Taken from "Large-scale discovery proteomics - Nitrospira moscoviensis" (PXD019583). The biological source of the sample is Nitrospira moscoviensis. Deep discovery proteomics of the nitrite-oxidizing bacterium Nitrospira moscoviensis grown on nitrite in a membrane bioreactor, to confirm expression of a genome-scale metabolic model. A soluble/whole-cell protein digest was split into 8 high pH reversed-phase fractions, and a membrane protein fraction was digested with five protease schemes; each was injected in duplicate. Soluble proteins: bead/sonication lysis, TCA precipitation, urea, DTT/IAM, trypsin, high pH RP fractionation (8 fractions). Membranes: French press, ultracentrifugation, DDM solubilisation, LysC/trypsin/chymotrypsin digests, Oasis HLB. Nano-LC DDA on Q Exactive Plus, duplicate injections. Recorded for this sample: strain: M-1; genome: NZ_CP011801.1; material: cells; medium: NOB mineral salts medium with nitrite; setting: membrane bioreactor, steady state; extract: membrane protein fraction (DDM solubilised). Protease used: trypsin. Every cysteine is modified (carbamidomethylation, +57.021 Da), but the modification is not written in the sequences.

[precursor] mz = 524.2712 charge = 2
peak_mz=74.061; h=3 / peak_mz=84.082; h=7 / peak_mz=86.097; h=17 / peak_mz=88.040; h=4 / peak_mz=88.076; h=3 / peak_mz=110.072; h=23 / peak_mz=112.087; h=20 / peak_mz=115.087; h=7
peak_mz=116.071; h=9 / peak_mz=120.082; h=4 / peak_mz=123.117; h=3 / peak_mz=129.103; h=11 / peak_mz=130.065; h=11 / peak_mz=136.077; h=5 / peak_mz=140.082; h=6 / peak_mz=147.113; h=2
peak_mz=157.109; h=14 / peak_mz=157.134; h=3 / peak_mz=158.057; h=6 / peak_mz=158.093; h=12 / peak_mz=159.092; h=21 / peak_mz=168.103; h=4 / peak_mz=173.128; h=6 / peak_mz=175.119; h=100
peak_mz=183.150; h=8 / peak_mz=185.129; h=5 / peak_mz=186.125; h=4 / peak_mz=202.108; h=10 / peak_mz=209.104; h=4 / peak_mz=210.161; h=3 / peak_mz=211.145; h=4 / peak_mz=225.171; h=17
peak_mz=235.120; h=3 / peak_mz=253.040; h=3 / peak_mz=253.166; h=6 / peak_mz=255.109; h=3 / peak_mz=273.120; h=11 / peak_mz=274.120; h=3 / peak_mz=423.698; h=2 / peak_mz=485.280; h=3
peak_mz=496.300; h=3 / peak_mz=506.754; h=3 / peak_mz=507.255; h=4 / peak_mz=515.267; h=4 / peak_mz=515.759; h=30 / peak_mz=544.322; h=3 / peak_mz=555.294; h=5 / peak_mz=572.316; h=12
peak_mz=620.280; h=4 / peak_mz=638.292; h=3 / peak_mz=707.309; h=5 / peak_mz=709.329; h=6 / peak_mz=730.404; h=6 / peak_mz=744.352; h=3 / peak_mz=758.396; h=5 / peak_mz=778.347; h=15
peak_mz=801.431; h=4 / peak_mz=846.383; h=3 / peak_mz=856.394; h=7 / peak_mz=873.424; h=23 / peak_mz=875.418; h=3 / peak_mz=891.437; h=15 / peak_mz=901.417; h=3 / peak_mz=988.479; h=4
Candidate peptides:
1. RLASGSWDR: confident
Mods: none
Molecular formula: C44H70N16O14
Bonds covered: 8 of 8
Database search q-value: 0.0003
Organism: Nitrospira moscoviensis
Neutral mass: 1046.528 Da
Order not shown by the fragments: none
Labelled peaks:
ion	m/z
y1	175.119
y5	620.280
y6	707.309
y7	778.347
y8	891.437
b5	485.280
b6	572.316
b7	758.396
b8	873.424
y1-H2O	157.109
y1-NH3	158.093
y2-NH3	273.120
b2-NH3	253.166
b6-NH3	555.294
b8-NH3	856.394
a6	544.322
a7	730.404
p-H2O^2	515.267
p-NH3^2	515.759
LA-CO internal	157.134
LA internal	185.129
SW internal	274.120
immonium L/I	86.097
immonium D	88.040
immonium R-NH3	112.087
immonium W	159.092